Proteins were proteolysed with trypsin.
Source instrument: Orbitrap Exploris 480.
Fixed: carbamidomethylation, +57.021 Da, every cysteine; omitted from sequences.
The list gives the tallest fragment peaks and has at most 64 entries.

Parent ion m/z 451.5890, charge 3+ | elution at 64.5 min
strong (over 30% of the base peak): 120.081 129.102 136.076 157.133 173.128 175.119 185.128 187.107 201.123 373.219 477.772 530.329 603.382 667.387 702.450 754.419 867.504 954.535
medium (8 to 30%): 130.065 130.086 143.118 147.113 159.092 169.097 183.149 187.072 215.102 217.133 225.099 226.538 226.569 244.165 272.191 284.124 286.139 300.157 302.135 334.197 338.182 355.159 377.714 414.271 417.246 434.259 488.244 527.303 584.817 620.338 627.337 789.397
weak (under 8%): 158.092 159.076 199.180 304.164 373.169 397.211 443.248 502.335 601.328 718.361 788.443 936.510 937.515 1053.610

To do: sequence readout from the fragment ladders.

Charge 3+ and m/z 451.5890 put the neutral mass of the precursor at 1351.745 Da.

Reading from the C-terminal end, the y series starts at water plus a proton (19.018):
y1 175.119: +156.101 = R
y2 304.164: +129.045 = E
y3 417.246: +113.082 = L/I
y4 530.329: +113.083 = L/I
y5 667.387: +137.058 = H
y6 754.419: +87.032 = S
y7 867.504: +113.085 = L/I
y8 954.535: +87.031 = S
y9 1053.610: +99.075 = V
Last y -> MH+ (whole peptide): 299.14 = a gap of unknown composition

b series from the N-terminal end, starting value H+ (1.007):
b2 185.128: +184.121 = a gap that fits A + L/I (order open)
b3 300.157: +115.029 = D
b? 936.510: +636.353 = a gap of unknown composition
Last b -> MH+ - H2O (whole peptide): 398.23 = a gap of unknown composition

Result: <gap 184.121>DVSLSHLLER, incomplete where a mass is shown. I and L are not distinguished.

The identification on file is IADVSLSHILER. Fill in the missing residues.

The gap of 184.121 is IA, calculated 184.121.
Whole peptide: calculated 1351.746 Da, measured 1351.745.

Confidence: 0.99
What each peak is: 157.13 (a_2), 158.09 (y_1-17), 159.08 (int(AD-28)), 169.10 (int(VS-18)), 173.13 (int(SL-28)), 175.12 (y_1), 185.13 (b_2), 187.07 (int(AD)), 187.11 (int(VS)), 201.12 (int(SL)), 215.10 (int(DV)), 225.10 (int(SH)), 284.12 (int(DVS-18)), 286.14 (int(ADV)), 300.16 (b_3), 302.14 (int(DVS)), 304.16 (y_2), 334.20 (y_5^2), 338.18 (int(LSH)), 373.17 (int(ADVS)), 377.71 (y_6^2), 417.25 (y_3), 434.26 (y_7^2), 477.77 (y_8^2), 527.30 (y_9^2), 530.33 (y_4), 584.82 (y_10^2), 620.34 (y_11^2), 667.39 (y_5), 754.42 (y_6), 867.50 (y_7), 936.51 (b_9), 937.52 (y_8-17), 954.54 (y_8), 1053.61 (y_9)